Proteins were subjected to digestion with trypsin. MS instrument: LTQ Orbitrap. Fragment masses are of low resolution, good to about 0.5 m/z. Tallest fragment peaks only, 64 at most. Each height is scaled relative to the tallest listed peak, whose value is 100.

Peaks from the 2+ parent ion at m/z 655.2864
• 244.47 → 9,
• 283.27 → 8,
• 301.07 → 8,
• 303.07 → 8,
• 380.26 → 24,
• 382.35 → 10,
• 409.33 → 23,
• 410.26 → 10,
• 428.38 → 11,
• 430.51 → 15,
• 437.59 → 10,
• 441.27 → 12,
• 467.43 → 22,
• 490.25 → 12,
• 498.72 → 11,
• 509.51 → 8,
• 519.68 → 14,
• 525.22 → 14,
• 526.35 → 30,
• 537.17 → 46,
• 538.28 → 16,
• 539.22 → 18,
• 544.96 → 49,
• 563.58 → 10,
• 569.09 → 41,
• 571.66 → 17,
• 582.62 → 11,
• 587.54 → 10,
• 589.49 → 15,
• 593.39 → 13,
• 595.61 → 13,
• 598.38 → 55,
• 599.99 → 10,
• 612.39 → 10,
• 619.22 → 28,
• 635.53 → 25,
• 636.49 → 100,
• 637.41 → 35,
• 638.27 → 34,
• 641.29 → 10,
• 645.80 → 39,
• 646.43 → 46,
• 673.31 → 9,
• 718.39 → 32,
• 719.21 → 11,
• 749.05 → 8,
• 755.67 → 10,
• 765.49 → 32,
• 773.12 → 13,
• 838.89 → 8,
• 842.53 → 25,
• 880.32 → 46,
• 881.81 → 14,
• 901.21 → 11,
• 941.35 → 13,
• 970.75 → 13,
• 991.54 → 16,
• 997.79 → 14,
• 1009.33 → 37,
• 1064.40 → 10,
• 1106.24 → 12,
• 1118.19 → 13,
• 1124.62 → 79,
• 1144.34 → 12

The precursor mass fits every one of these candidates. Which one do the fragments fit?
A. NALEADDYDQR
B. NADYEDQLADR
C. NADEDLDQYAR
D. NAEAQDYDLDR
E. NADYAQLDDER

C, which is NADEDLDQYAR.

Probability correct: 99%
Peak labels: y(9) (1124.62), y(10)^2+ (598.38), b(5) (544.96), y(4) (537.17), y(7) (880.32), precursor-H2O^2+ (646.43), y(8) (1009.33), y(6) (765.49), y(3) (409.33), y(4) iso1 (538.28), b(7) (773.12), b(8) (901.21), b(9) (1064.40), b(3) (301.07), b(3)-H2O (283.27)